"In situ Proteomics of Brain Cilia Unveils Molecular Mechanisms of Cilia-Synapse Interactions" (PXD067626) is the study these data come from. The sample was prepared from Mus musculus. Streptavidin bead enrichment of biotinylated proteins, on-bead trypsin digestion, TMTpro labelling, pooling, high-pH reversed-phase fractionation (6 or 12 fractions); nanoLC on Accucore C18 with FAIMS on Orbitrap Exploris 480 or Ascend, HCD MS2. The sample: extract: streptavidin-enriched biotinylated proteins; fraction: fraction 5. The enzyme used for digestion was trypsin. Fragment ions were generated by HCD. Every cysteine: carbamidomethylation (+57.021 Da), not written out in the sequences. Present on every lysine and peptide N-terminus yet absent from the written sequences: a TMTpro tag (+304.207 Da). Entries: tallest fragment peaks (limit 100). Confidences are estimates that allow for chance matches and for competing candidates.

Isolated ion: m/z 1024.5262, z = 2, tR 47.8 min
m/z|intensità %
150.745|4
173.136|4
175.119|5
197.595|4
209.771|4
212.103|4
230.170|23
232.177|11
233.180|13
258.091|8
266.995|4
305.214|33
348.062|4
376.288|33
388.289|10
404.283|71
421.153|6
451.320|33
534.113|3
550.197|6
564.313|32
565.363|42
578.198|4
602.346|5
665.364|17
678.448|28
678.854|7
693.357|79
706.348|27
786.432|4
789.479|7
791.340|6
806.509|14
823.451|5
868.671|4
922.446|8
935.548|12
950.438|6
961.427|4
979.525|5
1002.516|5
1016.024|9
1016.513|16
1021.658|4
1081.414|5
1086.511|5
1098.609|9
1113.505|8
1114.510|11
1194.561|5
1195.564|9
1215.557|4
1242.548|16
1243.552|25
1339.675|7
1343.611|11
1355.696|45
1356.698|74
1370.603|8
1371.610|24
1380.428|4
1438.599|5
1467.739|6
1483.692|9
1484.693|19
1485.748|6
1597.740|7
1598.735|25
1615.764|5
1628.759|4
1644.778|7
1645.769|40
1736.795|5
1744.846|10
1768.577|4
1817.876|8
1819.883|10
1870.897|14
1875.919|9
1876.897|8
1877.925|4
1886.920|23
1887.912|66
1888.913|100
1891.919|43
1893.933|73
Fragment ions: 451.320 y1 +K; 565.363 y2 +N; 678.448 y3 +L; 806.509 y4 +Q; 935.548 y5 +E; 1098.609 y6 +Y; 1355.696 y8 +PC; 1644.778 y10 +CE; 404.283 b1 +V; 564.313 b2 +C; 693.357 b3 +E; 950.438 b5 +PC; 1113.505 b6 +Y; 1242.548 b7 +E; 1370.603 b8 +Q; 1483.692 b9 +L; 1597.740 b10 +N; 789.479 y4-NH3; 376.288 a1; 665.364 a3; 922.446 a5; 421.153 internal PCY; 550.197 internal EPCY; 791.340 internal PCYEQL; 305.214 intact tag; 1356.698 y8 isotope
Top hit: VCEPCYEQLNK
Certainty: 0.99
Alternative assignments: n/a
Precursor mass error: +0.7 ppm
Intensity explained: 44%
Organism: Mus musculus
Stretches of unproven order: P4-C5